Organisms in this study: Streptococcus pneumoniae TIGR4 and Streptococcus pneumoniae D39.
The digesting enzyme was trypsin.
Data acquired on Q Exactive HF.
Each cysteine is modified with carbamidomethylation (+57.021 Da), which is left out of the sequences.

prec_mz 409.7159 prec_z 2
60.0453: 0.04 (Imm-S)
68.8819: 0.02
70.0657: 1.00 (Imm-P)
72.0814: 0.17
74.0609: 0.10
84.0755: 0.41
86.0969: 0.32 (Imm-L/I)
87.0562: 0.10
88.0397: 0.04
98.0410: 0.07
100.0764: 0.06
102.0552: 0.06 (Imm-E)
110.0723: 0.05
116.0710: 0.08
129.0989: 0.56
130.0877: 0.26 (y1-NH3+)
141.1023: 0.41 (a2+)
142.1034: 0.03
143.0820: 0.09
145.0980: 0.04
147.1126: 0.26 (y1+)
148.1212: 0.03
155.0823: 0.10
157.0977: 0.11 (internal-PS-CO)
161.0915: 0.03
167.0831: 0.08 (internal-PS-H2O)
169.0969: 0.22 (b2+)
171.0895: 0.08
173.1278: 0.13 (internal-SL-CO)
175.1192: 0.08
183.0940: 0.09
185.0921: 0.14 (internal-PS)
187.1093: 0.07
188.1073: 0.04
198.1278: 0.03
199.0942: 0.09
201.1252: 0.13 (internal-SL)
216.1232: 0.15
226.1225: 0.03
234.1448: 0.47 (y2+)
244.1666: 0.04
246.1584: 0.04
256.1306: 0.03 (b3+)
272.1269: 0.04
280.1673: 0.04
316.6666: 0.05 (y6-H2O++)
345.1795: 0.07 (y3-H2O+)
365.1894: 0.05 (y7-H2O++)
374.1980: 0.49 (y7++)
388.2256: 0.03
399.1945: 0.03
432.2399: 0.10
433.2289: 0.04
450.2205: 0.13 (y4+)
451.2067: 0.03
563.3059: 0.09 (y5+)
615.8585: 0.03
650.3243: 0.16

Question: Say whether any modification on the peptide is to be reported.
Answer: None to report.

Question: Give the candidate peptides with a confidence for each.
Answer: APSLSESK (prob. 0.99)

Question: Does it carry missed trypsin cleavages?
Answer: The peptide contains none.

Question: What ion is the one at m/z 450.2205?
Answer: The signal at m/z 450.2205 is annotated y4+: the last 4 residues (SESK), charge 1+.